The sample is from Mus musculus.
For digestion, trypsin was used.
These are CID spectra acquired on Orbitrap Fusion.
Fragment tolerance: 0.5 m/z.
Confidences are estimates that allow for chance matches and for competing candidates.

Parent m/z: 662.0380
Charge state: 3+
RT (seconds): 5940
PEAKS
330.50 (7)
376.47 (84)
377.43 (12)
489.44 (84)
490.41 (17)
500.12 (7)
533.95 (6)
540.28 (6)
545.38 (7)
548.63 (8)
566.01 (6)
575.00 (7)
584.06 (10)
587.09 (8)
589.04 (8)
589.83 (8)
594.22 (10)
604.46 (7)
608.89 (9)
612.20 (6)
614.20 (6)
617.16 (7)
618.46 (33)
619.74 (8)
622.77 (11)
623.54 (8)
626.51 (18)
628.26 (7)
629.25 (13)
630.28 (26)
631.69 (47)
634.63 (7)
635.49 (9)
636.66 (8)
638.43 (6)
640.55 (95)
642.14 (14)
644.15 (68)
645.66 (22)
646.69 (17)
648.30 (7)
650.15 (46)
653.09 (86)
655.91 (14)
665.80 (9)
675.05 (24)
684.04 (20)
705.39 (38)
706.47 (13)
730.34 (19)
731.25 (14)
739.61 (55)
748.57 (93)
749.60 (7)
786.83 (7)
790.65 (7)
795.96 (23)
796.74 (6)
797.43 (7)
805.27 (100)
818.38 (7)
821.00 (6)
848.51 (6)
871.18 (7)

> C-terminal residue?
That is lysine (K).

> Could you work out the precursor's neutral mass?
1983.092 Da, which is the difference m/z − 1.00728 multiplied by 3.

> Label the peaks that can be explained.
376.47 [y1]; 489.44 [y2]; 618.46 [y3]; 705.39 [y4]; 619.74 [y12^3+]; 584.06 [b8^2+]; 640.55 [b9^2+]; 748.57 [b11^2+]; 805.27 [b12^2+]; 675.05 [b10-H2O^2+]; 739.61 [b11-H2O^2+]; 795.96 [b12-H2O^2+]; 377.43 [y1 isotope]; 490.41 [y2 isotope]; 706.47 [y4 isotope]

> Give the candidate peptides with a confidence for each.
QK[TMT6plex]DYETATLSEIK[TMT6plex]
Estimated probability: 0.95

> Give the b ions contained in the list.
b8, b9, b11 and b12.

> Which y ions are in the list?
y1, y2, y3, y4 and y12.

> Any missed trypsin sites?
Cleavage did not occur after K2; the total is 1.

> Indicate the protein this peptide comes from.
Alpha-actinin-1 (Actn1, Q7TPR4), residues 419 to 431.